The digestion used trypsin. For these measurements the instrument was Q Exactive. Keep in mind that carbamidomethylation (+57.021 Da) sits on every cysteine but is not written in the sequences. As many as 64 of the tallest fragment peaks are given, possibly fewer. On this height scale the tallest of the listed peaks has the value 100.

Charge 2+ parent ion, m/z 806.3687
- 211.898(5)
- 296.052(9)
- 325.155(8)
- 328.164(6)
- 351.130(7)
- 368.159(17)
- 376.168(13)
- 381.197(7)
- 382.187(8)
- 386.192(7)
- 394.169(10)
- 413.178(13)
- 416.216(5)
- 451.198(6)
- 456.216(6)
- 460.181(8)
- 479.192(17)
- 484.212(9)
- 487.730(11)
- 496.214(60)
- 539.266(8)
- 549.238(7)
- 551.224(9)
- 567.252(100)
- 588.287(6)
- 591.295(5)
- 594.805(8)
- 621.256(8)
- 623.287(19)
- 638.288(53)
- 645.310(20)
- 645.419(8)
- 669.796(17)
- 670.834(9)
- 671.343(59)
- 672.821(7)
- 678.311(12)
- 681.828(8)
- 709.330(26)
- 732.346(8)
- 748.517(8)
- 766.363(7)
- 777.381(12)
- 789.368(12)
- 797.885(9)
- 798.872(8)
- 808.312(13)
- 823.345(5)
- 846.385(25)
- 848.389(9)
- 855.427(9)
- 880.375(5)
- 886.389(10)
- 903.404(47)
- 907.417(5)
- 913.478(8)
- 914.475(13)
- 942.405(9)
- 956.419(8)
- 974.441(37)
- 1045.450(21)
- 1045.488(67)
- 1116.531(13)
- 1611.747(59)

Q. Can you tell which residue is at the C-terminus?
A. Arginine, symbol R.

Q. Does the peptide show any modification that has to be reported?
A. Yes, the peptide has cyclisation to pyroglutamate on the N-terminus.

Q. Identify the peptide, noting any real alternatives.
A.
1. (pyro)-QQQQAAAGGGSGPCGVR [0.99]

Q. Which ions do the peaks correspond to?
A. 328.16 is int QQA; 351.13 is b3-NH3; 368.16 is b3; 479.19 is b4-NH3; 487.73 is y11²⁺; 496.21 is b4; 549.24 is b5-H2O; 567.25 is b5; 588.29 is y5; 621.26 is b6-NH3; 638.29 is b6; 645.31 is y6; 678.31 is y15-NH3²⁺; 709.33 is b7; 732.35 is y7; 766.36 is b8; 789.37 is y8; 846.39 is y9; 880.38 is b10; 886.39 is y10-NH3; 903.40 is y10; 956.42 is y11-H2O; 974.44 is y11; 1045.49 is y12; 1116.53 is y13

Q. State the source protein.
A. NADPH:adrenodoxin oxidoreductase, mitochondrial (CHLRE_13g562550v5, A0A2K3CZ17), residues 307 to 323.

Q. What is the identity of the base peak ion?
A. What appears at m/z 567.252 is b5, namely the first 5 residues (QQQQA), charge 1+.